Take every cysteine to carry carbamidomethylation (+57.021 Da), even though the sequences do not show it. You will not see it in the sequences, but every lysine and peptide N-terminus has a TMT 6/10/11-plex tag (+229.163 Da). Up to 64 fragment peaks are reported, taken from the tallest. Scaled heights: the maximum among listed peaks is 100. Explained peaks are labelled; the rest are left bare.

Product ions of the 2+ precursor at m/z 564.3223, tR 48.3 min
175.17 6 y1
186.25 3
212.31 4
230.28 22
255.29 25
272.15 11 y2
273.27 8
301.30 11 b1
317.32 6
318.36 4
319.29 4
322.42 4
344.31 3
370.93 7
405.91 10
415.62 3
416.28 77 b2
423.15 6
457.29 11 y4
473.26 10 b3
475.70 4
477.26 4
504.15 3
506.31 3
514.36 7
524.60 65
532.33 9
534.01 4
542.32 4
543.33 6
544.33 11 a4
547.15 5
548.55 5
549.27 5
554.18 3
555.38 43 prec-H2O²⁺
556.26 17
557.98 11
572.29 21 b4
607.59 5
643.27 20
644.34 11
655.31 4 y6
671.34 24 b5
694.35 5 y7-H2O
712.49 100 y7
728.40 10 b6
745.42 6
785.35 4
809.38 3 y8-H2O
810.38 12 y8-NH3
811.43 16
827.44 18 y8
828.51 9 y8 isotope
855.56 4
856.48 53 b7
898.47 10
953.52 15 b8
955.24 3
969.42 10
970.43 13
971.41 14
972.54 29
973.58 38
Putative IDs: {"ADGVVGQPR": "secure"}
Formula: C45[13C]4H83N14[15N]O15
Precursor mass error: +0.3 ppm
Matched intensity: 50%
Bonds covered: 8 of 8
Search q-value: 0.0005
Protein match: Microtubule-associated protein (PAPYR_2666, A0ABQ8UT06)
Precursor neutral mass: 1126.630 Da
Residues the ladder does not order: none

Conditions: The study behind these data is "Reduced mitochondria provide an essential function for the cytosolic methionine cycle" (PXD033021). Sample organism: Paratrimastix pyriformis. Proteins were digested with trypsin. These are CID spectra acquired on Orbitrap Fusion. Fragment tolerance: 0.5 m/z.